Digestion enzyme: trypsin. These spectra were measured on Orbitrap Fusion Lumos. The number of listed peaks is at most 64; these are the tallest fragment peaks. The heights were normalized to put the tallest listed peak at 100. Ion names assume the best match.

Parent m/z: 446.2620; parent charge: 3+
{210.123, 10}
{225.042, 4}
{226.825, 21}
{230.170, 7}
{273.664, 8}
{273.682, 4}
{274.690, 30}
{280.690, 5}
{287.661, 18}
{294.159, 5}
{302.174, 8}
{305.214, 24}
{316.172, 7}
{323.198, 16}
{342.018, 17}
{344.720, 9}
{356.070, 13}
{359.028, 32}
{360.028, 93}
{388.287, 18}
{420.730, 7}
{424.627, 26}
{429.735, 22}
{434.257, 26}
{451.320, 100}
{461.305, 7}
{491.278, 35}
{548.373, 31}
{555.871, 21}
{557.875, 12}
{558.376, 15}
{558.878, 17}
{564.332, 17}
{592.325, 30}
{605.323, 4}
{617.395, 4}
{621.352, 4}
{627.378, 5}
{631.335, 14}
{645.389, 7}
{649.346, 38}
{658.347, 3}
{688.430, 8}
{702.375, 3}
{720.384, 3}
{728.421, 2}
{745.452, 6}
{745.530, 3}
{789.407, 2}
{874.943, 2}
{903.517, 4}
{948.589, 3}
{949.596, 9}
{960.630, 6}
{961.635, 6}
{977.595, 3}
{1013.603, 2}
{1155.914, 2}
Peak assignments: {"y2 2+": 274.690, "tag ion": 305.214, "y4 2+": 344.720, "b1": 434.257, "y1": 451.320, "b2": 491.278, "y2": 548.373, "a3": 564.332, "b3": 592.325, "y3": 617.395, "a4": 621.352, "b4-H2O": 631.335, "b4": 649.346, "y4": 688.430, "b5-H2O": 702.375, "b5": 720.384, "y5-NH3": 728.421, "y5": 745.452, "b6": 789.407, "y7": 903.517}
Ranked matches:
- (tmtpro)-EGTGAS(-h2o)PK(tmtpro) [probable, 90%]
Calculated monoisotopic mass: 1335.7644 Da; Precursor mass error: -0.1 ppm; Explained intensity: 45%; Protein: Peptidyl-prolyl cis-trans isomerase (fkpA, Q6MK44); Residues: 129-136; Species: Bdellovibrio bacteriovorus; Order not shown by the fragments: none